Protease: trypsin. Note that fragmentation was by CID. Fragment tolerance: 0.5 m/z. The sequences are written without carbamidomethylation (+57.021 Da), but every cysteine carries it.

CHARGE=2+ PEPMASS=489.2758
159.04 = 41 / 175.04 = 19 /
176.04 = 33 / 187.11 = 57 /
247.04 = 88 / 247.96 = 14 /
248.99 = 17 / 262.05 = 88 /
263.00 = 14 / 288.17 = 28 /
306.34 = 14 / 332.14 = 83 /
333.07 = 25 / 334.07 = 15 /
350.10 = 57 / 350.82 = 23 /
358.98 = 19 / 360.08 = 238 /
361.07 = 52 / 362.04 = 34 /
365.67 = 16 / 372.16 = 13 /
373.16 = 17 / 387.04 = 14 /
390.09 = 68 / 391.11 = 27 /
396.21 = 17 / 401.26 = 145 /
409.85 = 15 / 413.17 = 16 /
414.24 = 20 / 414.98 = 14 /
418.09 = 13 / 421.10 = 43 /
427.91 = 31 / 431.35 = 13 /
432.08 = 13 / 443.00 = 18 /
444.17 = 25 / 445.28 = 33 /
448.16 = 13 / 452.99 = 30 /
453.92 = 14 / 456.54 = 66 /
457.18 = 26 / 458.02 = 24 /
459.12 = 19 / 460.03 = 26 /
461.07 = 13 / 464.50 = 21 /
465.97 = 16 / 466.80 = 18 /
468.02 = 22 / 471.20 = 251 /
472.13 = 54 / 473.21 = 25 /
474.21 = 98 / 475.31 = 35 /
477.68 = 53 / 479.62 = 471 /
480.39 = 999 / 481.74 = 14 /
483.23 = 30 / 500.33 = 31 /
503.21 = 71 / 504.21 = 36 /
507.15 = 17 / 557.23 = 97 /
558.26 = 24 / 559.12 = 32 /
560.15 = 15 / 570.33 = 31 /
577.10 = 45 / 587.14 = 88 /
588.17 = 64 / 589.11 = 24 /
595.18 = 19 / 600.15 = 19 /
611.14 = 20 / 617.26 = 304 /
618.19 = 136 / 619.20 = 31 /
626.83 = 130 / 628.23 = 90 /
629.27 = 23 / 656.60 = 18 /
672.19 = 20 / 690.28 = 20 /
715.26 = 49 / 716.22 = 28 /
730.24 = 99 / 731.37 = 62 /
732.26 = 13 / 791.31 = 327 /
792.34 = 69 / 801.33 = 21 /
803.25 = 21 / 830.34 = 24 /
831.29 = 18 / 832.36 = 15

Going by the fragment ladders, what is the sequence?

Precursor m/z = 489.2758, charge = 2+, neutral mass = 976.537 Da.

Reading the y ions from the C-terminus, with water plus a proton (19.018) as the start:
y2 288.17: +269.15 = a mass that would fit L/I + R
y3 401.26: +113.09 = L/I
y4 500.33: +99.07 = V
y5 557.23: +56.90 = G
y6 628.23: +71.00 = A
y7 791.31: +163.08 = maybe Y
How far from the last y ion to MH+? 186.23 = a mass that would fit W, or A + D, or E + G, or S + V

b series | from N-terminus | start H+ (1.007):
b(n) 187.11: +186.10 = a mass that would fit W, or A + D, or E + G, or S + V
b(n) 350.10: +162.99 = maybe Y
b(n) 421.10: +71.00 = A
b(n) 577.10: +156.00 = a mass that would fit R, or G + V
b(n) 803.25: +226.15 = a mass that would fit E + P, or L/I + L/I
From the last b ion to the whole peptide (MH+ - H2O): 156.28 = R

Across the two ladders, b 803.25 to the complement of y 288.17: 112.87 = L/I

Combined: [186.10][162.99]AGVLLR. These steps give only the mass of each gap. Read L as L or I.

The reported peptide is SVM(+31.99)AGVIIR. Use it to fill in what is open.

186.10 = SV (calculated 186.100)
162.99 = M(+31.99) (calculated 163.030)
Whole peptide: calculated 976.538 Da, measured 976.537.

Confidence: 0.90
Identified fragments: a2 (159.04) | b2 (187.11) | y2 (288.17) | b3-H2O (332.14) | b3 (350.10) | y3 (401.26) | b4 (421.10) | b5-H2O (460.03) | p-H2O++ (480.39) | y4-NH3 (483.23) | y4 (500.33) | y5 (557.23) | y5 13C (558.26) | b6-H2O (559.12) | b6-H2O 13C (560.15) | b6 (577.10) | y6 (628.23) | y6 13C (629.27) | b7-H2O (672.19) | y7 (791.31) | y7 13C (792.34) | b8 (803.25)